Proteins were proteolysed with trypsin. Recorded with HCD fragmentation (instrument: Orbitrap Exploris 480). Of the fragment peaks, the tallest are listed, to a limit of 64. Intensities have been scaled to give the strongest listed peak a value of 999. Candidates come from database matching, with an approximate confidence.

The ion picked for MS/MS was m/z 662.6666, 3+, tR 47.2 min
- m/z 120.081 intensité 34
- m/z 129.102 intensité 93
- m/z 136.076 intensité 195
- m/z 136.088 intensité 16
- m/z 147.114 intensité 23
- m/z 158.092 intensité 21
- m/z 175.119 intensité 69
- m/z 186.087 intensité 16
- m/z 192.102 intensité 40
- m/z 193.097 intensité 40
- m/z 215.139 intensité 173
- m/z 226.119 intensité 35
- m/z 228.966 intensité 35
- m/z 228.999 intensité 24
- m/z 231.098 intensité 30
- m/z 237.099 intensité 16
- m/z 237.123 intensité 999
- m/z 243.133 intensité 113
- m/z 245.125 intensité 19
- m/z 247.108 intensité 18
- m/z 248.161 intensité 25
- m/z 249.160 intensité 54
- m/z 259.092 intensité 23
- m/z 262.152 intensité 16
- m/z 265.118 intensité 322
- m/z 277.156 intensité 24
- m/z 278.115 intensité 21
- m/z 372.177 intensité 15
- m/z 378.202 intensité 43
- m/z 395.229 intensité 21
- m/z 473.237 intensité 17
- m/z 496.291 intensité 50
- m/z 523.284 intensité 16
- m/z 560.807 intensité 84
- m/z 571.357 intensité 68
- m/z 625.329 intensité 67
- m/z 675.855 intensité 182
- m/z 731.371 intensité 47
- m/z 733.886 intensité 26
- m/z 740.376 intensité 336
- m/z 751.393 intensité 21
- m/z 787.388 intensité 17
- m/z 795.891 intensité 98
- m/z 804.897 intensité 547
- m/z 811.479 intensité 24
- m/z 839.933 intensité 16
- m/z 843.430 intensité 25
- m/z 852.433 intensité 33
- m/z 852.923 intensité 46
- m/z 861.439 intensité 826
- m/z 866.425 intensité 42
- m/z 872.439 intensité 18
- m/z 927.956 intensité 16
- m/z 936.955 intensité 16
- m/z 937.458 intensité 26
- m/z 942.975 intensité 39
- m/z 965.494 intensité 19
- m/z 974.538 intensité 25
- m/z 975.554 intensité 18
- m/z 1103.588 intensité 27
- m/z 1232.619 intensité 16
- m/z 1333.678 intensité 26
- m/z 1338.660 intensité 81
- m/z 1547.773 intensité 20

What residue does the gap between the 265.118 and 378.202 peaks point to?
Difference 113.084, in line with leucine or isoleucine (L/I) (residue mass 113.084).

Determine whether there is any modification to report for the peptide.
None.

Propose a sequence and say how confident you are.
TYLEETEEYTRPIVSR [0.99]

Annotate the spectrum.
136.076: imm Y, 158.092: y1-NH3, 175.119: y1, 215.139: internal LE-CO, 231.098: internal ET, 237.123: a2, 243.133: internal LE, 245.125: y2-NH3, 247.108: b2-H2O, 249.160: internal YL-CO, 259.092: internal EE, 262.152: y2, 265.118: b2, 277.156: internal YL, 372.177: internal LEE, 378.202: b3, 496.291: y8++, 560.807: y9++, 571.357: y5, 625.329: y10++, 675.855: y11++, 731.371: y12-H2O++, 740.376: y12++, 795.891: y13-H2O++, 804.897: y13++, 811.479: y7-NH3, 852.433: y14-H2O++, 852.923: y14-NH3++, 861.439: y14++, 942.975: y15++, 974.538: y8-NH3, 1103.588: y9-NH3, 1232.619: y10-NH3, 1333.678: y11-NH3

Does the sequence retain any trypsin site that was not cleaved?
Zero.

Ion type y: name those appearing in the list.
y1, y2, y5, y8, y9, y10, y11, y12, y13, y14 and y15.

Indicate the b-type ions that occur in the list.
b2 and b3.

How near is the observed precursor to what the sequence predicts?
The error is +1.9 ppm, given a calculated m/z of 662.6653.